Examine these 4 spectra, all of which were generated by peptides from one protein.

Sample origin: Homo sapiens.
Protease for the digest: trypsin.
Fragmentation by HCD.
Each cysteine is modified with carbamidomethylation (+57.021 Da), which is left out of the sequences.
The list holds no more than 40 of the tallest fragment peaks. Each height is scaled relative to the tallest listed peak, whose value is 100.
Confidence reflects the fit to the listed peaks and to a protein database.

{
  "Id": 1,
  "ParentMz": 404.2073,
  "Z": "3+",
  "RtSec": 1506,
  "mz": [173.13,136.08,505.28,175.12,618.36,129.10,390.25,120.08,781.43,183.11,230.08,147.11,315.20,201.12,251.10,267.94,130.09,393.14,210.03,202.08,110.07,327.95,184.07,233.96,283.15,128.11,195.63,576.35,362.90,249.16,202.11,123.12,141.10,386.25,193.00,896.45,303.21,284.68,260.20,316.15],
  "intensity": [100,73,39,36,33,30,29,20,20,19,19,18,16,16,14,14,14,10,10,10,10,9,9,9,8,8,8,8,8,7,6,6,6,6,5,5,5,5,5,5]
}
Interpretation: SLNDYLDSKR
Posterior probability: 99%
Peak labels: Imm-Y 136.08, a(2) 173.13, y(1) 175.12, b(2)-H2O 183.11, y(3)(2+) 195.63, b(2) 201.12, internal-ND-CO 202.08, internal-ND 230.08, y(2) 303.21, internal-LDS 316.15, y(3) 390.25, internal-NDY 393.14, y(4) 505.28, y(5) 618.36, y(6) 781.43, y(7) 896.45

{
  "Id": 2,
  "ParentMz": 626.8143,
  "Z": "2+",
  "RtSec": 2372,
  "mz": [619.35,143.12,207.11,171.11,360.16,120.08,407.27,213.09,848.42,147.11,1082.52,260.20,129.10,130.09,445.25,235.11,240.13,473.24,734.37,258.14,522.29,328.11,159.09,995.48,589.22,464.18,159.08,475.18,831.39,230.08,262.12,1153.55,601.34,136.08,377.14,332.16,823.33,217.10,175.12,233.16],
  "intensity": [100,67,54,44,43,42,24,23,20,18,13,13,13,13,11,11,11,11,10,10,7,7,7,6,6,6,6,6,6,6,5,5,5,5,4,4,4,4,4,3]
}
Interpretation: VASFNDPDFLK
Posterior probability: 99%
Peak labels: Imm-F 120.08, y(1)-H2O 129.10, y(1)-NH3 130.09, a(2) 143.12, y(1) 147.11, internal-AS 159.08, b(2) 171.11, internal-SF-CO 207.11, internal-DP 213.09, internal-SF-H2O 217.10, internal-ND 230.08, internal-SF 235.11, b(3)-H2O 240.13, b(3) 258.14, y(2) 260.20, internal-FN 262.12, internal-DPD 328.11, internal-PDF 360.16, internal-FND 377.14, y(3) 407.27, internal-SFND 464.18, internal-PDFL 473.24, internal-DPDF 475.18, y(4) 522.29, y(5)-H2O 601.34, y(5) 619.35, y(6) 734.37, y(7)-NH3 831.39, y(7) 848.42, y(8) 995.48, y(9) 1082.52, y(10) 1153.55

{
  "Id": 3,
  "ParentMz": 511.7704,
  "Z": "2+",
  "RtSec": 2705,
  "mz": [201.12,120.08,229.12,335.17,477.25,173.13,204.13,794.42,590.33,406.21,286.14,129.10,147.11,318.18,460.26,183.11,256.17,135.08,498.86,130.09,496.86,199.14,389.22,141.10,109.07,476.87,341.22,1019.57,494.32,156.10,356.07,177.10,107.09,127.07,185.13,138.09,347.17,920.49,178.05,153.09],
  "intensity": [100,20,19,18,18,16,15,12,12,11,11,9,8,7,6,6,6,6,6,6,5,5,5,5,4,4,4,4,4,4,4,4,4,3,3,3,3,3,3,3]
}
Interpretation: DLGFIAAMGK
Posterior probability: 99%
Peak labels: Imm-F 120.08, y(1)-H2O 129.10, y(1)-NH3 130.09, y(1) 147.11, internal-IA 185.13, a(2) 201.12, y(2) 204.13, b(2) 229.12, internal-IAA 256.17, b(3) 286.14, internal-LGF 318.18, y(3) 335.17, internal-GFIA 389.22, y(4) 406.21, y(5) 477.25, y(6) 590.33, y(8) 794.42

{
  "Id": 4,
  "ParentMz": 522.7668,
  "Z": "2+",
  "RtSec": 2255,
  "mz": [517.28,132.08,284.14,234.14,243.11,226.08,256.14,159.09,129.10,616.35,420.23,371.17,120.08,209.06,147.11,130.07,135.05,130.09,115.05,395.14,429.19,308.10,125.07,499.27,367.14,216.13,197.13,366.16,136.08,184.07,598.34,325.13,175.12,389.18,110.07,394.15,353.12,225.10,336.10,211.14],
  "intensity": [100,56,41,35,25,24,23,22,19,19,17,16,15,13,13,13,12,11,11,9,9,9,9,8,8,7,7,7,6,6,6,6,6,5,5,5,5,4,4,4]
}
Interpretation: NQWVPWSK
Posterior probability: 99%
Peak labels: y(1)-H2O 129.10, y(1)-NH3 130.09, y(1) 147.11, Imm-W 159.09, internal-VP 197.13, y(2)-H2O 216.13, b(2)-H2O 225.10, b(2)-NH3 226.08, y(2) 234.14, b(2) 243.11, internal-PW-CO 256.14, internal-PW 284.14, internal-PWS 371.17, y(3) 420.23, b(3) 429.19, y(4)-H2O 499.27, y(4) 517.28, y(5)-H2O 598.34, y(5) 616.35

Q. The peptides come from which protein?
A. Dynein axonemal heavy chain 10 (DNAH10, Q8IVF4).